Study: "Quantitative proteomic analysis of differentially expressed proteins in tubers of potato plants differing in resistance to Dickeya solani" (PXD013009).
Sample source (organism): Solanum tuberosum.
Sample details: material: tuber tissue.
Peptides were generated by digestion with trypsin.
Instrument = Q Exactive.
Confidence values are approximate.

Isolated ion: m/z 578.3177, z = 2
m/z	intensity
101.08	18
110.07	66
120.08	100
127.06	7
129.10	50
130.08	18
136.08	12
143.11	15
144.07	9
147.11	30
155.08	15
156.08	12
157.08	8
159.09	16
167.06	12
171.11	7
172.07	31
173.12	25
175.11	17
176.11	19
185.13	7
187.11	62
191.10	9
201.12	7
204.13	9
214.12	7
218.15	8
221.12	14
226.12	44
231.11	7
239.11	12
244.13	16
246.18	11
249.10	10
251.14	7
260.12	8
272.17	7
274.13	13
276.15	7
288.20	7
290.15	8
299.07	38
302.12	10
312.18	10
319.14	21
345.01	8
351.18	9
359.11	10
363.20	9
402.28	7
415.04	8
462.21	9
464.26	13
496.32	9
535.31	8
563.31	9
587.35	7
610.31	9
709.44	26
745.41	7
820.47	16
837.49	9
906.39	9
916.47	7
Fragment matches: 147.11 = y1+ +K | 246.18 = y2+ +V | 496.32 = y4+ +HI | 709.44 = y7+ +GGV | 837.49 = y8+ +Q | 172.07 = b2+ +NG | 319.14 = b3+ +F | 129.10 = y1-H2O+ | 820.47 = y8-NH3+ | 302.12 = b3-NH3+ | 144.07 = a2+ | 214.12 = internal-GGV | 110.07 = immonium H | 120.08 = immonium F
Leading candidate: NGFQGGVHIVK
How sure: very strong
Not ruled out: none found
Modifications: none
Theoretical neutral mass: 1154.6196 Da
Intensity explained: 38%
Bond coverage: 6 of 10
Observed mass: 1154.621 Da
Residues whose order the peaks leave open: N1-G2, G5-V7, H8-I9